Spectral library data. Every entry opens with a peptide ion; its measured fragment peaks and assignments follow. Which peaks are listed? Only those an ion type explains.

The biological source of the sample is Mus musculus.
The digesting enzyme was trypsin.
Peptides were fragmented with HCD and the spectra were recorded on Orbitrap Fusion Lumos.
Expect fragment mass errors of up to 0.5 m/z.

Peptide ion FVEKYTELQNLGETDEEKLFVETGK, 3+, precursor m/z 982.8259
mz 129.14 intensity 370 = y(1)-H2O
mz 187.08 intensity 233 = y(2)-NH3
mz 204.10 intensity 565 = y(2)
mz 219.23 intensity 549 = a(2)
mz 247.12 intensity 360 = b(2)
mz 305.25 intensity 313 = y(3)
mz 434.26 intensity 242 = y(4)
mz 504.33 intensity 388 = b(4)
mz 533.23 intensity 240 = y(5)
mz 667.06 intensity 999 = b(5)
mz 680.47 intensity 287 = y(6)
mz 791.52 intensity 296 = y(14)++
mz 793.50 intensity 291 = y(7)
mz 805.37 intensity 419 = b(20)+++
mz 897.39 intensity 393 = b(7)
mz 1010.42 intensity 574 = b(8)
mz 1140.80 intensity 780 = y(20)++
mz 1222.22 intensity 992 = y(21)++
mz 1286.37 intensity 365 = y(22)++
mz 1350.84 intensity 638 = y(23)++
Probability: 0.99